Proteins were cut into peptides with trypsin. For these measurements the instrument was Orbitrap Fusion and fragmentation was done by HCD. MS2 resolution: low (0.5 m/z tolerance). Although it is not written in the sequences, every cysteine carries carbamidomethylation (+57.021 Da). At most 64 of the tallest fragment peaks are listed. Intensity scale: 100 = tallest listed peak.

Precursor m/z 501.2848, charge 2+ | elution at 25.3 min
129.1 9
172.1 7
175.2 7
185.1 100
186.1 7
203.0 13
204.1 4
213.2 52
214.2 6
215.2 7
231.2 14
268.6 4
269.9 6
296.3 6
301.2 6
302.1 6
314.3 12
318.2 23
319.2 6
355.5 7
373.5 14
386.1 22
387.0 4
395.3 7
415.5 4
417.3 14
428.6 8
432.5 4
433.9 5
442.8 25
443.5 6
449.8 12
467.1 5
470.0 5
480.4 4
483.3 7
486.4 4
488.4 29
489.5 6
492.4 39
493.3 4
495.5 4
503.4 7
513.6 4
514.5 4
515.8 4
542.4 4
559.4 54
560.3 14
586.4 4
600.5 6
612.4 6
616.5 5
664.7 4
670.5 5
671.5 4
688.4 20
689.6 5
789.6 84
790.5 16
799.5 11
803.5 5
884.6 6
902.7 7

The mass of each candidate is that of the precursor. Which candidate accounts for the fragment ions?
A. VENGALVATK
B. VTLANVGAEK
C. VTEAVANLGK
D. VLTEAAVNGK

Candidate D.

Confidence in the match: 99%
Matched peaks: y1-H2O (129.1) | a2 (185.1) | b2 (213.2) | b3-H2O (296.3) | y3-NH3 (301.2) | b3 (314.3) | y3 (318.2) | y4 (417.3) | y9-H2O 2+ (442.8) | y5 (488.4) | y5 isotope (489.5) | p-H2O 2+ (492.4) | y6-NH3 (542.4) | y6 (559.4) | y6 isotope (560.3) | y7-H2O (670.5) | y7 (688.4) | y7 isotope (689.6) | y8 (789.6) | y8 isotope (790.5) | y9-H2O (884.6)